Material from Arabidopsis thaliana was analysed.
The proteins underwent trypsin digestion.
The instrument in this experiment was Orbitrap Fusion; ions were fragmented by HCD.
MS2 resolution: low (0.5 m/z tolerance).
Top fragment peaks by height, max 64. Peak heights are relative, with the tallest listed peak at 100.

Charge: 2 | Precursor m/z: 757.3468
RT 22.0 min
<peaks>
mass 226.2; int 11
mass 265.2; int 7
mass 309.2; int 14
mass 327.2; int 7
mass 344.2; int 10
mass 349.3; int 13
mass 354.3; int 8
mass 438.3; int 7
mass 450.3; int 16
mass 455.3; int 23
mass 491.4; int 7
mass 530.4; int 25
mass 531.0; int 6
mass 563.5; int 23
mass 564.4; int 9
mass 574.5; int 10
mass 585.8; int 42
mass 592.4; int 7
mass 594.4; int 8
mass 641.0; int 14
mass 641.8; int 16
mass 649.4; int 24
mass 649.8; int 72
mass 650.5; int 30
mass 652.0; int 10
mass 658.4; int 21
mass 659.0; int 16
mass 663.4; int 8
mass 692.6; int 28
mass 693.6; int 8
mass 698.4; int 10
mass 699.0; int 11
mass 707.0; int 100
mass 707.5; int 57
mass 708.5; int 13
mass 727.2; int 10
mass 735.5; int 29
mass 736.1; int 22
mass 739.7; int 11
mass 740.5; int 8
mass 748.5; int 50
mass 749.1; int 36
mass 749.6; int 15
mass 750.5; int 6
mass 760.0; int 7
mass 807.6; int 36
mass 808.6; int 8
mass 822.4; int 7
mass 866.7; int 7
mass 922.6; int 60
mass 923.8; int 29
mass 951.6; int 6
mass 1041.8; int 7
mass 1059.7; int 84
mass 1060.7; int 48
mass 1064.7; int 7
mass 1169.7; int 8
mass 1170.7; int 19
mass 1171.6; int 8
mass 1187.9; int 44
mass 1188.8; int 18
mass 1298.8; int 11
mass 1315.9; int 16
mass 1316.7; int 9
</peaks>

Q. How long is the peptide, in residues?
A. It contains 13 residues.

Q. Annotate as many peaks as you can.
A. y3 +SSR 349.3, y4 +T 450.3, y5 +L 563.5, y6 +E 692.6, y7 +D 807.6, y8 +D 922.6, y9 +H 1059.7, y9 2+ 530.4, y10 +Q 1187.9, y10 2+ 594.4, y11 +Q 1315.9, y11 2+ 658.4, y12 2+ +P 707.0, b3 +TPQ 327.2, b4 +Q 455.3, b5 +H 592.4, b6 +D 707.5, b7 +D 822.4, b8 +E 951.6, b9 +L 1064.7, y9-H2O 1041.8, y10-H2O 1169.7, y10-NH3 1170.7, y11-NH3 1298.8, b3-H2O 309.2, b4-NH3 438.3, b5-H2O 574.5, p-H2O 2+ 748.5, y6 13C 693.6, b6 13C 708.5, y7 13C 808.6, y8 13C 923.8, y9 13C 1060.7, y10-NH3 13C 1171.6, y10 13C 1188.8, y11 13C 1316.7

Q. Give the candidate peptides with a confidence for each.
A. TPQQHDDELTSSR
Match confidence: 99%

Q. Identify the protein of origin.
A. Protein REDUCED CHLOROPLAST COVERAGE 1 (REC1, F4HS99), residues 513 to 525 (not unique: other genes encoding it, 4).

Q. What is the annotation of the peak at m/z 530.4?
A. The signal at m/z 530.4 corresponds to y9 2+, namely the last 9 residues (HDDELTSSR), charge 2+.